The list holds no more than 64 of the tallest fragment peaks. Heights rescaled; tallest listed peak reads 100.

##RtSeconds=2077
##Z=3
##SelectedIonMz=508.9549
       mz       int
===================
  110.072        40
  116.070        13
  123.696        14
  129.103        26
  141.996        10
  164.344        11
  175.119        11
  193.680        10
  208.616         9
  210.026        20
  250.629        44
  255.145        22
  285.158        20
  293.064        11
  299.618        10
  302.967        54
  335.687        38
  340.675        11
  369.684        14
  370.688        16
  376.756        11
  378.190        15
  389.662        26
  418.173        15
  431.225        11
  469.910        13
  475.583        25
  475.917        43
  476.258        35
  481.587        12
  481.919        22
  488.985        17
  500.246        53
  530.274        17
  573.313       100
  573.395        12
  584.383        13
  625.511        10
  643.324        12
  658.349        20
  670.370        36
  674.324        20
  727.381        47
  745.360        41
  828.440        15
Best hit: KKLVDPVAGSGGPGSR, high, 90%
Modified residues: none; Formula: C65H113N21O21; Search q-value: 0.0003; Protein match: CD2 antigen cytoplasmic tail-binding protein 2 (CD2BP2, O95400); Residues: 25-40; Taxon: Homo sapiens; Residues the ladder does not order: L3-D5, P6-V7, G9-S10, P13-S15
Identified fragments:
y1	175.119
y4++	208.616
y6	530.274
y8	674.324
y9	745.360
b2++	129.103
b5	584.383

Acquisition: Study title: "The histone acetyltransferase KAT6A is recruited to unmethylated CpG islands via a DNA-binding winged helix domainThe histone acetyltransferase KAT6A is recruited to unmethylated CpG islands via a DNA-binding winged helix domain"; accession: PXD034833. Source organism: Homo sapiens. Sample conditions: strain: HEK293; material: cells; extract: FLAG immunoprecipitation. Enzyme: trypsin. These are HCD spectra acquired on Q Exactive HF.